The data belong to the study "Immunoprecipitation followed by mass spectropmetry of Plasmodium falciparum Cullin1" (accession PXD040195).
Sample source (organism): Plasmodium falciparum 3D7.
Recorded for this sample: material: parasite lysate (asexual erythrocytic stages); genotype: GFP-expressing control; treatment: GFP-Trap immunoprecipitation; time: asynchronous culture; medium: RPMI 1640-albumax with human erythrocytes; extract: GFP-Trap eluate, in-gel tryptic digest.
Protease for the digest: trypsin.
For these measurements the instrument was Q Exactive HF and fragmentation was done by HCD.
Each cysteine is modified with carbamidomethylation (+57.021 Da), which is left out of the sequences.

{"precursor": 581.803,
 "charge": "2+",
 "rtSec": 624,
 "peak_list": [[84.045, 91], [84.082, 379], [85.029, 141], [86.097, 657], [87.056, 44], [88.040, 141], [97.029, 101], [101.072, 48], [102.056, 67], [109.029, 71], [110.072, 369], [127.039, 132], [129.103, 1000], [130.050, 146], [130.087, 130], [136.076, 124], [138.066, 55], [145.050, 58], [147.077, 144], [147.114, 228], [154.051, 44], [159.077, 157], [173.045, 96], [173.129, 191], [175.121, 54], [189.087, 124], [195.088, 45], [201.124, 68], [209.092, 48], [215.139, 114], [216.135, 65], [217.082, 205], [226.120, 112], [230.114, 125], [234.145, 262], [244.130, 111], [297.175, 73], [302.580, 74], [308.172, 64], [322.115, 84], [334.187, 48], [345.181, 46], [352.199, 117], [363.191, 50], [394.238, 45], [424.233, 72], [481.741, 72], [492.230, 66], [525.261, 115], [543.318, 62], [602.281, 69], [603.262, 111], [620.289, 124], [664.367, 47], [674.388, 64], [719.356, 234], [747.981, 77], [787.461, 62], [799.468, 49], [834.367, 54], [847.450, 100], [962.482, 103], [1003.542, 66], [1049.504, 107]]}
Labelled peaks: 84.045 (imm. E-H2O), 84.082 (imm. K-NH3), 86.097 (imm. L/I), 88.040 (imm. D), 101.072 (imm. Q), 102.056 (imm. E), 129.103 (y1-H2O), 130.087 (y1-NH3), 147.114 (y1), 173.129 (a2), 201.124 (b2), 216.135 (y2-H2O), 234.145 (y2), 345.181 (y3-H2O), 363.191 (y3), 424.233 (y7 2+), 481.741 (y8 2+), 492.230 (y4), 525.261 (y9 2+), 543.318 (b5), 602.281 (y5-H2O), 603.262 (y5-NH3), 620.289 (y5), 719.356 (y6), 847.450 (y7), 962.482 (y8), 1049.504 (y9)
Assignment: LSDKVQEESK
Posterior probability: 99%
Mods: none
Formula: C48H83N13O20
Monoisotopic mass: 1161.5877 Da
Bonds covered: 9 of 9
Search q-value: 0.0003